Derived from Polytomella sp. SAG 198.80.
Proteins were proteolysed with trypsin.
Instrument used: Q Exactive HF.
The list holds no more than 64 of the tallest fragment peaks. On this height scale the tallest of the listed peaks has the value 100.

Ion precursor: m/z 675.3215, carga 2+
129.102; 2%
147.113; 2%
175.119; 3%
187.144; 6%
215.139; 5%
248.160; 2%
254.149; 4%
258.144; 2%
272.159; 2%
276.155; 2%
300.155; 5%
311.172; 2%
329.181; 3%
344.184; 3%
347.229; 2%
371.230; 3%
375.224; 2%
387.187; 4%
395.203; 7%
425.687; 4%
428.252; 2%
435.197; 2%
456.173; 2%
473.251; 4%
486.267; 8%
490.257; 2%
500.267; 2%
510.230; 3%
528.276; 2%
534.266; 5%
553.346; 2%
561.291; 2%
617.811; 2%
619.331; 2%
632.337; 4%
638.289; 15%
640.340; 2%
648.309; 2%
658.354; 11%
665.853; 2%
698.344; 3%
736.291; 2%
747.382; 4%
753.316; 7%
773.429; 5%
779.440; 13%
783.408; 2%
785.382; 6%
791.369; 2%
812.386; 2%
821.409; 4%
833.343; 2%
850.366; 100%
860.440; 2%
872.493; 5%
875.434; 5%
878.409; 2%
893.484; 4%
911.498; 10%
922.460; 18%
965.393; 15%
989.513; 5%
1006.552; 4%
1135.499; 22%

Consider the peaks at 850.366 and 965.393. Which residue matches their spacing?
The peaks are 115.027 apart, matching aspartate (D) with residue mass 115.027.

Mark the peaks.
850.366: y7, 1135.499: y10, 965.393: y8, 638.289: y5, 395.203: y3, 753.316: y6, 187.144: a2, 215.139: b2, 254.149: b3-H2O, 425.687: y7++, 387.187: internal TGLD, 175.119: y1, 510.230: y4, 736.291: y6-NH3, 833.343: y7-NH3, 500.267: b5, 456.173: internal DPDQ, 272.159: b3

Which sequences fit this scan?
LTGLDPDQDYGR [99%]
Probable co-eluting peptide: TLELNPEHAVVK (2+, m/z 675.37): 147.113: y1, 344.184: b3, 553.346: y5, 779.440: y7, 893.484: y8